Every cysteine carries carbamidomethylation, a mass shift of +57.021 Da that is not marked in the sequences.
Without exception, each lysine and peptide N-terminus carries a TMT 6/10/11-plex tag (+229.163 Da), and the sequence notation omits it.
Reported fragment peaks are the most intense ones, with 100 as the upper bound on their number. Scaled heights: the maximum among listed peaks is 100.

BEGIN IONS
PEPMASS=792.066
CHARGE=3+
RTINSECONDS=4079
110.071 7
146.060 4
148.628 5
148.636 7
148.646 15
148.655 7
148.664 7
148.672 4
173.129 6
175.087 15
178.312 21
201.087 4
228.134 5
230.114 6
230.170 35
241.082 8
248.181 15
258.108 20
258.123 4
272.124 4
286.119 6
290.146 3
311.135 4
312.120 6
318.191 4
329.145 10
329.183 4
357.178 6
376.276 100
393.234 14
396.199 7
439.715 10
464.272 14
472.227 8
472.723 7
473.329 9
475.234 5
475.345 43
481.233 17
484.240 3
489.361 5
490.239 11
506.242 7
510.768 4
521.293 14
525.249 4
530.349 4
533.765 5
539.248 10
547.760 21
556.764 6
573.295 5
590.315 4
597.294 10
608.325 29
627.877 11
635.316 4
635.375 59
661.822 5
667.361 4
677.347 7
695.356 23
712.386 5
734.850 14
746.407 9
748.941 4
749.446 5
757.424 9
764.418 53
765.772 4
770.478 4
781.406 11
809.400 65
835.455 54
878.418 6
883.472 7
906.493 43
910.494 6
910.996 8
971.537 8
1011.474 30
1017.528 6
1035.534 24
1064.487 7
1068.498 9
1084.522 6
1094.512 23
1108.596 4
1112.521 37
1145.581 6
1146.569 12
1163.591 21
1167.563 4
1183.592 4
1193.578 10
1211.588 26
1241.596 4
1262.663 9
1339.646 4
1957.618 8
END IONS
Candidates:
1. YAGSSNW(ox)TVQEAAECVK (90%)
Formula: C97[13C]8H162N24[15N]2O34S
Theoretical neutral mass: 2373.1677 Da
Explained intensity: 67%
Neutral mass: 2373.176 Da
Residues whose order the peaks leave open: none
Interpreted peaks: {"376.28": "y1", "475.35": "y2", "635.38": "y3", "318.19": "y3²⁺", "764.42": "y4", "835.46": "y5", "906.49": "y6", "1035.53": "y7", "1163.59": "y8", "1262.66": "y9", "393.23": "b1", "464.27": "b2", "521.29": "b3", "608.33": "b4", "695.36": "b5", "809.40": "b6", "1011.47": "b7", "1112.52": "b8", "1211.59": "b9", "1339.65": "b10", "746.41": "y4-H2O", "1017.53": "y7-H2O", "1145.58": "y8-H2O", "1146.57": "y8-NH3", "573.30": "y8-H2O²⁺", "590.32": "b4-H2O", "677.35": "b5-H2O", "1094.51": "b8-H2O", "1193.58": "b9-H2O", "667.36": "a5", "781.41": "a6", "1084.52": "a8", "1183.59": "a9", "201.09": "EA internal", "228.13": "VQ internal", "230.11": "QE-CO internal", "258.11": "QE internal", "272.12": "EAA internal", "311.14": "QEA-H2O internal", "329.15": "QEA internal", "329.18": "TVQ internal", "357.18": "VQE internal", "230.17": "whole tag"}

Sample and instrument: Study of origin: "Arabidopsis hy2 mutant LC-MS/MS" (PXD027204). This one is from Arabidopsis thaliana. Conditions of this sample: strain: Col-4; material: seedlings; genotype: wild type; medium: half-strength Murashige and Skoog, 1% sucrose, agar; fraction: 5. The proteins underwent trypsin digestion. Precursors were fragmented using HCD; instrument: Orbitrap Fusion Lumos.